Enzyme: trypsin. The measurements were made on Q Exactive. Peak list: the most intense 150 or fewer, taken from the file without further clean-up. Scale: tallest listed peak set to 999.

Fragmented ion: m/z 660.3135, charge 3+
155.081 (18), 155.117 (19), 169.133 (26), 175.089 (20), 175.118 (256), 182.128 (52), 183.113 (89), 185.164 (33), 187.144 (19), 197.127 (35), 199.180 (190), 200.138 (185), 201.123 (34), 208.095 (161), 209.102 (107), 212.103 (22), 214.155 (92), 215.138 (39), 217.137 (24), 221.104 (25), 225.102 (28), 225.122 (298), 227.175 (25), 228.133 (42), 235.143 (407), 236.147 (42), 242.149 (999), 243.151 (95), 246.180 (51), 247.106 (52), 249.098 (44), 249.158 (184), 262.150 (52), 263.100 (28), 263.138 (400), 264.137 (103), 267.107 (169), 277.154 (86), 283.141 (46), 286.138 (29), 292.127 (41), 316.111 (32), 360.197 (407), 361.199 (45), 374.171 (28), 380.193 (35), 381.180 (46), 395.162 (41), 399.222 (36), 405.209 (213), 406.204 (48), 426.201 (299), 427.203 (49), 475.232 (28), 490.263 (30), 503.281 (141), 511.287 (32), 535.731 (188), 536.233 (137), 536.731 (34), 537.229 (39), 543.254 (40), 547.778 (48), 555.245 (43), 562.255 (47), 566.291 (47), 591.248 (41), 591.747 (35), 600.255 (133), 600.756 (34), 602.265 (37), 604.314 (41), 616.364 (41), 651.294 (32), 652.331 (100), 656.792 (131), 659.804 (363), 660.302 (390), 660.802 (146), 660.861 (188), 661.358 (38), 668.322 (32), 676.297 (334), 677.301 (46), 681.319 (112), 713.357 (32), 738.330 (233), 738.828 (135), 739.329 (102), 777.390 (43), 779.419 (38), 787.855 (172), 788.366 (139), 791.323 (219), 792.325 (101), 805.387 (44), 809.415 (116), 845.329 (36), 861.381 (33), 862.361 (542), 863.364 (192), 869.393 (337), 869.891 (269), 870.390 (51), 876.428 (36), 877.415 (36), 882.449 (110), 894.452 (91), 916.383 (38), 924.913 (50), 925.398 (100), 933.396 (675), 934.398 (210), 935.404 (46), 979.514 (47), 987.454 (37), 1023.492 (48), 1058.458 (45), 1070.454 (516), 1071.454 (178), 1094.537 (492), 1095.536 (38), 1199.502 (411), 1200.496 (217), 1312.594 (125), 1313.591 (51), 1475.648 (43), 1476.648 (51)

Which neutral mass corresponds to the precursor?
1977.919 Da, found by subtracting 1.00728 from the m/z and multiplying the difference by 3.

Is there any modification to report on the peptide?
Modifications to report: none.

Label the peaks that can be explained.
175.12 y1, 360.20 y3, 562.26 y5, 676.30 y6, 791.32 y7, 862.36 y8, 933.40 y9, 1070.45 y10, 535.73 y10²⁺, 1199.50 y11, 600.26 y11²⁺, 1312.59 y12, 656.79 y12²⁺, 1475.65 y13, 738.33 y13²⁺, 787.86 y14²⁺, 869.39 y15²⁺, 242.15 b2, 405.21 b3, 845.33 y8-NH3, 916.38 y9-NH3, 591.25 y11-H2O²⁺, 924.91 y16-NH3²⁺, 225.12 b2-NH3, 214.16 a2, 209.10 int HA, 235.14 int YV-CO, 249.10 int EH-H2O, 249.16 int YI-CO, 263.14 int YV, 267.11 int EH, 277.15 int YI, 292.13 int QY, 380.19 int IEH, 395.16 int HAAD, 426.20 int YVY, 543.25 int YIEH, 236.15 int YV-CO isotope, 243.15 b2 isotope, 361.20 y3 isotope, 427.20 int YVY isotope, 536.23 y10²⁺ isotope, 536.73 y10²⁺ 2nd isotope, 537.23 y10²⁺ 3rd isotope, 591.75 y11-H2O²⁺ isotope, 600.76 y11²⁺ isotope, 677.30 y6 isotope, 738.83 y13²⁺ isotope, 739.33 y13²⁺ 2nd isotope, 792.33 y7 isotope, 863.36 y8 isotope, 869.89 y15²⁺ isotope, 870.39 y15²⁺ 2nd isotope, 934.40 y9 isotope, 935.40 y9 2nd isotope, 1071.45 y10 isotope, 1200.50 y11 isotope, 1313.59 y12 isotope, 1476.65 y13 isotope

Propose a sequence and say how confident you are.
#1 LQYVYIEHAADNSDANR	high, 99%